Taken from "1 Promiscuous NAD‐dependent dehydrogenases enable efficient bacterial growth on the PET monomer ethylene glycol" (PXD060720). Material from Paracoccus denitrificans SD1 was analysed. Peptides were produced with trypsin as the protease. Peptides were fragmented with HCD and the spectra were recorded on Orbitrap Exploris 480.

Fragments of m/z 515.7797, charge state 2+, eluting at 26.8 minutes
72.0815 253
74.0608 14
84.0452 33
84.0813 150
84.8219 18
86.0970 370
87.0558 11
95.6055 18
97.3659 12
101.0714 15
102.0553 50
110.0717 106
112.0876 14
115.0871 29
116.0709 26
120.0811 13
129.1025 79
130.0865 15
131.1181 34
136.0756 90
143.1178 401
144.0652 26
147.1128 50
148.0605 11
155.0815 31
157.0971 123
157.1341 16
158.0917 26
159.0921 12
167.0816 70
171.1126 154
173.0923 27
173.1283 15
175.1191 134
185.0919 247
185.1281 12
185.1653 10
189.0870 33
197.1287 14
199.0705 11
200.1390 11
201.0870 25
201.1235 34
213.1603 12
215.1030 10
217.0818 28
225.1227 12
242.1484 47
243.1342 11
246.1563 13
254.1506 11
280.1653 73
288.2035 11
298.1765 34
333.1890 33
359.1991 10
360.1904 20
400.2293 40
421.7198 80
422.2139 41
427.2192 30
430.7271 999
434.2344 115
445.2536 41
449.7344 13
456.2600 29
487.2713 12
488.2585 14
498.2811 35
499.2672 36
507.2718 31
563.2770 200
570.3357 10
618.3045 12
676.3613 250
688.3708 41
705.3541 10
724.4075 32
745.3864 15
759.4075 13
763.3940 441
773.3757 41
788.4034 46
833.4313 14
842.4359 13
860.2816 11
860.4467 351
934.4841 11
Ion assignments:
y1+: 175.12
y2+: 246.16
y3+: 333.19
y4+: 434.23
y5+: 563.28
y6+: 676.36
y7+: 763.39
y8+: 860.45
y8++: 430.73
b2+: 171.11
y1-NH3+: 158.09
y7-H2O+: 745.39
y8-H2O+: 842.44
y8-H2O++: 421.72
y8-NH3++: 422.21
a2+: 143.12
prec-NH3++: 507.27
internal PS-CO: 157.10
internal PS-H2O: 167.08
internal SL-CO: 173.13
internal PS: 185.09
internal TS: 189.09
internal VP: 197.13
internal SL: 201.12
internal LE-H2O: 225.12
internal LE: 243.13
internal PSL-H2O: 280.17
internal PSL: 298.18
internal PSLE: 427.22
immonium V: 72.08
immonium T: 74.06
immonium E-H2O: 84.05
immonium L/I: 86.10
immonium E: 102.06
immonium R-NH3: 112.09
Proposed sequence: AVPSLETSAR, high
Elemental formula: C43H75N13O16
Explained intensity: 76%
Bonds covered: 8 of 9
Organism: Paracoccus denitrificans
Measured neutral mass: 1029.545 Da
Order not shown by the fragments: A1-V2